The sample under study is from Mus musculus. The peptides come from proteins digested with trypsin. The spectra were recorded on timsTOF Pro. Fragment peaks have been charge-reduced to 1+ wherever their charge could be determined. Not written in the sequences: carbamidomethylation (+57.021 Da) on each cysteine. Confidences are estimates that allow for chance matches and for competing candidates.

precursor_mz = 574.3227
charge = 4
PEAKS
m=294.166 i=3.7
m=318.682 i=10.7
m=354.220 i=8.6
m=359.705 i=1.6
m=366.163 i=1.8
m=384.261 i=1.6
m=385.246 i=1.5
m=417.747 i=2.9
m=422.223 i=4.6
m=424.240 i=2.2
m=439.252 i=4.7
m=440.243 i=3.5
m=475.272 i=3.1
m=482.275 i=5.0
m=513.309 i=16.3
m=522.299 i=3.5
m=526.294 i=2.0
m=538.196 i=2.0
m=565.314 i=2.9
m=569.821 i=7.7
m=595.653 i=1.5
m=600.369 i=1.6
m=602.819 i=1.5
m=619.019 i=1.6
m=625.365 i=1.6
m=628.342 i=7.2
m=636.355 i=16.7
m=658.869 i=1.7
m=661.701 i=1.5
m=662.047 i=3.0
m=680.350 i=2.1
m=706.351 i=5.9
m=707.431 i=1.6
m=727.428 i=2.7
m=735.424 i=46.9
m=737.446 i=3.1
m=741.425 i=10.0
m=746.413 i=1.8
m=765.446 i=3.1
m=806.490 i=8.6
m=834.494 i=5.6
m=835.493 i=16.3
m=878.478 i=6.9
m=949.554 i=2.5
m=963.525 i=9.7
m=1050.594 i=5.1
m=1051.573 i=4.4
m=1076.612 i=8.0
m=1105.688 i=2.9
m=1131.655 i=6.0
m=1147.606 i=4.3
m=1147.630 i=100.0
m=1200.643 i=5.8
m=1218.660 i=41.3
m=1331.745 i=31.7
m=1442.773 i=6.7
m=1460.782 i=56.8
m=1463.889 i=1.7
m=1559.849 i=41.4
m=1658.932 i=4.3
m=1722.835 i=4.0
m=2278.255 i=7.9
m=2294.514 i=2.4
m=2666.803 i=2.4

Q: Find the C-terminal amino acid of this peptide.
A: It is arginine (R).

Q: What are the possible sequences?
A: RHQK[hydroxyisobutyryl]VVEIAPATHLDPQLR
Probability correct: 90%

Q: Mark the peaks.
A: b2 = 294.166, b4++ = 318.682, b5-NH3++ = 359.705, b6++ = 417.747, b3 = 422.223, b11+++ = 439.252, b7++ = 482.275, y4 = 513.309, y10-H2O++ = 565.314, parent-H2O++++ = 569.821, y5 = 628.342, b4 = 636.355, a5 = 707.431, b5 = 735.424, y6 = 741.425, b6 = 834.494, y7 = 878.478, b7 = 963.525, b18-H2O++ = 1051.573, b8 = 1076.612, y10 = 1147.630, y11-H2O = 1200.643, y11 = 1218.660, y12 = 1331.745, y13-H2O = 1442.773, y13 = 1460.782, y14 = 1559.849, y15 = 1658.932

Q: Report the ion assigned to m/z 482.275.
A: Peak at m/z 482.275, assigned b7++: the first 7 residues (RHQKVVE), charge 2+.